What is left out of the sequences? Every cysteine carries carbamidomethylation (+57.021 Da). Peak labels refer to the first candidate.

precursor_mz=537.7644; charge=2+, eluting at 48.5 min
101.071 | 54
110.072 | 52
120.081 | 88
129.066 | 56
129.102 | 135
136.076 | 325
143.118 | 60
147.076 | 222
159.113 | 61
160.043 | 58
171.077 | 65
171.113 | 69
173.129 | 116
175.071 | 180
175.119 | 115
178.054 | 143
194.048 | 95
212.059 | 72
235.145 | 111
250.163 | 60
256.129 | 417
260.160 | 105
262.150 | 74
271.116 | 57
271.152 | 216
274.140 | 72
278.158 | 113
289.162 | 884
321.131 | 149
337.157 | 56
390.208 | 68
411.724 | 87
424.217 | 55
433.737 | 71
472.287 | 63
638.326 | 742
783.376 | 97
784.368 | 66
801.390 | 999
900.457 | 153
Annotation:
  175.119 y1 +R
  262.150 y2 +S
  390.208 y3 +Q
  638.326 y5 +TF
  801.390 y6 +Y
  900.457 y7 +V
  175.071 b2 +SS
  274.140 b3 +V
  783.376 y6-H2O
  784.368 y6-NH3
  256.129 b3-H2O
  147.076 a2
  101.071 imm. Q
  120.081 imm. F
  136.076 imm. Y
Ranked matches:
- SSVYTFQSR [secure]
Mods: none
Error: +0.1 ppm
Cleavages seen: 6 of 8
Observed mass: 1073.514 Da

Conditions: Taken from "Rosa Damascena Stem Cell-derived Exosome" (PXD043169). In terms of species, the sample is from Rosa x damascena. Conditions of this sample: material: stem cell-derived exosome; extract: SDS-PAGE in-gel tryptic digest. Digestion of the proteins employed trypsin. Mass spectrometer: Q Exactive.